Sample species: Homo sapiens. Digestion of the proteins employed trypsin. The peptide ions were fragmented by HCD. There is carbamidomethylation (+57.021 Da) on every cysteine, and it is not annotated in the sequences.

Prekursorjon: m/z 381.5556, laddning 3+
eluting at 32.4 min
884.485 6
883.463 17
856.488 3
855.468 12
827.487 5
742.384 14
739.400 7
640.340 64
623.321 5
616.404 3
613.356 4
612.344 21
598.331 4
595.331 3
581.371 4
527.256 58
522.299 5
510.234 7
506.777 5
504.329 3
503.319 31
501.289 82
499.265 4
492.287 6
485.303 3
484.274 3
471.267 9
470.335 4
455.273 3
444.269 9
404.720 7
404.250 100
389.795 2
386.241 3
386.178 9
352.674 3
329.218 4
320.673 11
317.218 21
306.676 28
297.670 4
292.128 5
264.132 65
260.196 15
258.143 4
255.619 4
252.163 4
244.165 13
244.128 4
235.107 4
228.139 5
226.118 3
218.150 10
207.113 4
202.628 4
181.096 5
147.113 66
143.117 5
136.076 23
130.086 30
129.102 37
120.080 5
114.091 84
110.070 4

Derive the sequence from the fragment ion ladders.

The neutral mass of the precursor (m/z 381.5556, 3+) is 1141.645 Da.

y ladder, read from the C-terminal end, beginning with water plus a proton (19.018):
y1 147.113: +128.095 = K
y2 260.196: +113.083 = L/I
y3 317.218: +57.022 = G
y4 404.250: +87.032 = S
y5 503.319: +99.069 = V
y6 616.404: +113.085 = L/I
The last y ion falls 526.25 short of MH+, which corresponds to residues left unassigned

b ladder (N-terminus first), start = proton (1.007):
b 527.256: +526.249 = residues left unassigned
b 640.340: +113.084 = L/I
b 883.463: +243.123 = tentatively D + K, or R + S, order unknown
Beyond the last b ion, up to the whole peptide (MH+, less water): 241.18 = tentatively K + L/I, order unknown

Together the steps give (526.249 Da)LVSGLK, with each open stretch written as its mass. Read L as L or I.

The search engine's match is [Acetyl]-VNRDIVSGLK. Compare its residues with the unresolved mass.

526.249 = [Acetyl]-VNRD (calculated 526.250)
Its calculated mass is 1141.646 Da, and the precursor gives 1141.645.

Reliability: 99%
Peak identities:
* 147.113 = y1
* 260.196 = y2
* 317.218 = y3
* 404.250 = y4
* 202.628 = y4++
* 503.319 = y5
* 252.163 = y5++
* 616.404 = y6
* 444.269 = y8++
* 501.289 = y9++
* 527.256 = b4
* 264.132 = b4++
* 640.340 = b5
* 320.673 = b5++
* 883.463 = b8
* 129.102 = y1-H2O
* 130.086 = y1-NH3
* 386.241 = y4-H2O
* 485.303 = y5-H2O
* 492.287 = y9-H2O++
* 510.234 = b4-NH3
* 255.619 = b4-NH3++
* 404.720 = b7-H2O++
* 114.091 = a1
* 499.265 = a4
* 612.344 = a5
* 855.468 = a8
* 226.118 = int. VSG-H2O
* 244.128 = int. VSG
* 258.143 = int. SGL
* 386.178 = int. NRD